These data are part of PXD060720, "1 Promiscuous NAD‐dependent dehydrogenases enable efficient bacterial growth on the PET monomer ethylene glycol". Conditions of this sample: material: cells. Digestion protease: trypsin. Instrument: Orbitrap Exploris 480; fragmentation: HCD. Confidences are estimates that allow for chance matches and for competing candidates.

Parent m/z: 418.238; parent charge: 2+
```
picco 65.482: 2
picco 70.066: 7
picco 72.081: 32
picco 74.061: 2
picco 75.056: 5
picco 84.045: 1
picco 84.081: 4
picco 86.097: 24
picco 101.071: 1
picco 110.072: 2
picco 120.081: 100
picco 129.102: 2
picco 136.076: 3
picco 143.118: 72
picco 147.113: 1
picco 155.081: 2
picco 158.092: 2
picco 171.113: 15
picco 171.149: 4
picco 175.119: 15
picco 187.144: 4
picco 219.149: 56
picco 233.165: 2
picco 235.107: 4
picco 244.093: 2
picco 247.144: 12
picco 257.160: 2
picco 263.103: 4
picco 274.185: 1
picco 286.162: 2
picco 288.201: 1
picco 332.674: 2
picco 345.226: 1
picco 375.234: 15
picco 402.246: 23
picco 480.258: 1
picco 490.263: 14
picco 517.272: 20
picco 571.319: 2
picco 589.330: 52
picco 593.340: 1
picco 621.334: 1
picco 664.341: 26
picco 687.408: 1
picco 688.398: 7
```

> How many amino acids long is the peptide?
7 residues long.

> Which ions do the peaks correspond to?
175.119 y1 +R; 288.201 y2 +L; 375.234 y3 +S; 490.263 y4 +D; 589.330 y5 +V; 688.398 y6 +V; 247.144 b2 +FV; 158.092 y1-NH3; 571.319 y5-H2O; 286.162 y5-H2O 2+; 219.149 a2; 72.081 imm V; 86.097 imm L/I; 120.081 imm F

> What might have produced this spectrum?
1. FVVDSLR [99%]

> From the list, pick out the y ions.
y1, y2, y3, y4, y5 and y6.

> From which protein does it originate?
4-hydroxy-3-methylbut-2-enyl diphosphate reductase (ispH, A1B842), residues 50 to 56.

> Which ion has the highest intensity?
m/z 120.081 = imm F; the immonium ion of phenylalanine.

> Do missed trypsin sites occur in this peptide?
Missed sites: 0.